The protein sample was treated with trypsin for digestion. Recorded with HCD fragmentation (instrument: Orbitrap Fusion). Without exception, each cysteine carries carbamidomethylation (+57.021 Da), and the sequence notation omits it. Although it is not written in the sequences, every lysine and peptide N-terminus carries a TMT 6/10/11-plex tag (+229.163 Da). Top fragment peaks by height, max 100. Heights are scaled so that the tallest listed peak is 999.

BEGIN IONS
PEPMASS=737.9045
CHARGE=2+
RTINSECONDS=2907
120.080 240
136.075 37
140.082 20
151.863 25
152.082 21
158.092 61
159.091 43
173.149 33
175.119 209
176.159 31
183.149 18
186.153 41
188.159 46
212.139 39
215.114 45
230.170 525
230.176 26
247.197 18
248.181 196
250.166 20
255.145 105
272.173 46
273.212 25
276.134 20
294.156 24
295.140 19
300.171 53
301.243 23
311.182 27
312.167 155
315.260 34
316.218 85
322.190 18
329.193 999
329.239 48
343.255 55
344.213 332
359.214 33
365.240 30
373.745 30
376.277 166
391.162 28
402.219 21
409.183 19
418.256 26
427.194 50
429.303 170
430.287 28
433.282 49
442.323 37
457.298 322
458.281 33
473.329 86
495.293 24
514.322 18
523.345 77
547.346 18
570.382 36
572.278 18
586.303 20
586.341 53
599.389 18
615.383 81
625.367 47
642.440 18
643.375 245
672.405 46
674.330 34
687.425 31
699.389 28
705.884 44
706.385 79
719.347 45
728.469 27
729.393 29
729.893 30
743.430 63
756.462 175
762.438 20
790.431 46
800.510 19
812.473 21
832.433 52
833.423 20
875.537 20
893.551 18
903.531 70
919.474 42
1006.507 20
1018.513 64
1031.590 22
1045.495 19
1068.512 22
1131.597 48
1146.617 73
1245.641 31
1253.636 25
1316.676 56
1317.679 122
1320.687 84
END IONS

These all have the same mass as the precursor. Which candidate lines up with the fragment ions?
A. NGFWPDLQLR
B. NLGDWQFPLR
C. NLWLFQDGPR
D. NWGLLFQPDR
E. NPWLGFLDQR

Pick C, NLWLFQDGPR. b and y ions matched to peaks: 3 for A, 6 for B, 15 for C, 3 for D and 3 for E.

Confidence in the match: very strong, 99%
Fragment ions: 175.119 = y1, 272.173 = y2, 329.193 = y3, 572.278 = y5, 719.347 = y6, 832.433 = y7, 1018.513 = y8, 1131.597 = y9, 344.213 = b1, 457.298 = b2, 643.375 = b3, 756.462 = b4, 903.531 = b5, 1031.590 = b6, 1146.617 = b7, 158.092 = y1-NH3, 255.145 = y2-NH3, 311.182 = y3-H2O, 312.167 = y3-NH3, 427.194 = y4-NH3, 625.367 = b3-H2O, 316.218 = a1, 429.303 = a2, 615.383 = a3, 728.469 = a4, 875.537 = a5, 729.393 = p-NH3++, 276.134 = int FQ, 300.171 = int LW, 391.162 = int FQD, 120.080 = imm F, 159.091 = imm W, 230.170 = tag ion, 729.893 = p-NH3++ iso1